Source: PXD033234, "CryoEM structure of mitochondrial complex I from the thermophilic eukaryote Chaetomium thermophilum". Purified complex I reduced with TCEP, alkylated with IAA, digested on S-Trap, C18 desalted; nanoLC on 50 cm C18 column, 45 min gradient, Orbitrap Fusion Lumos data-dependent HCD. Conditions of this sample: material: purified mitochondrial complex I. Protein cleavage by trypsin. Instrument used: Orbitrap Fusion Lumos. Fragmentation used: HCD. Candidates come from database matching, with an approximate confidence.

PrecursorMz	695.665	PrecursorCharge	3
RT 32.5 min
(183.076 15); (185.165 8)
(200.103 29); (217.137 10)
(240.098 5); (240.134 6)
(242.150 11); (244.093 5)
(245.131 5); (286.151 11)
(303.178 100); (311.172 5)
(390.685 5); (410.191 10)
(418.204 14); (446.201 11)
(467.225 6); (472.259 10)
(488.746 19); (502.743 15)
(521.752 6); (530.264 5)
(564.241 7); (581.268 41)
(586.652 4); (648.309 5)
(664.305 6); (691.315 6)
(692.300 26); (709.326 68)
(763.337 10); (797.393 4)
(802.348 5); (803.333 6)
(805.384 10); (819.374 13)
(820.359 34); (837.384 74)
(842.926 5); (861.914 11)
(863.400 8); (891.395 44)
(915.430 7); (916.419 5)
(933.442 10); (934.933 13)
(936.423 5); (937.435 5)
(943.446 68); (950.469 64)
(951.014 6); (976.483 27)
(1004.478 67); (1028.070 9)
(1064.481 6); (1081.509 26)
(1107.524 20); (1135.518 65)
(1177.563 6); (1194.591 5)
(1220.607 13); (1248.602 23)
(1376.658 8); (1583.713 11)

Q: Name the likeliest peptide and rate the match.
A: AQYERDQLMLQQYDQR, high, 99%

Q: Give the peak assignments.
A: 183.076: b2-NH3; 200.103: b2; 217.137: internal-LM-CO; 242.150: internal-QL; 244.093: internal-DQ; 245.131: internal-LM; 286.151: y2-NH3; 303.178: y2; 410.191: y6-H2O++; 418.204: y3; 446.201: b7++; 467.225: y7-NH3++; 502.743: b8++; 564.241: y4-NH3; 581.268: y4; 648.309: b5; 691.315: y5-H2O; 692.300: y5-NH3; 709.326: y5; 763.337: b6; 797.393: y12++; 819.374: y6-H2O; 820.359: y6-NH3; 837.384: y6; 861.914: y13++; 863.400: a7; 891.395: b7; 933.442: y7-NH3; 934.933: y14-NH3++; 943.446: y14++; 950.469: y7; 976.483: a8; 1004.478: b8; 1064.481: y8-NH3; 1081.509: y8; 1107.524: a9; 1135.518: b9; 1177.563: y9-NH3; 1194.591: y9; 1220.607: a10; 1248.602: b10; 1376.658: b11

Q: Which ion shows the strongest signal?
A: m/z 303.178 is identified as y2, representing the last 2 residues (QR), charge 1+.

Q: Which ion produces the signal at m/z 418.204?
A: The signal at m/z 418.204 is annotated y3: the last 3 residues (DQR), charge 1+.

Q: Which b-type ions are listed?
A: b2, b5, b6, b7, b8, b9, b10 and b11.

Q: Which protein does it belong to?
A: Uncharacterized protein (CTHT_0011900, G0S106, Chaetomium thermophilum), residues 392 to 407.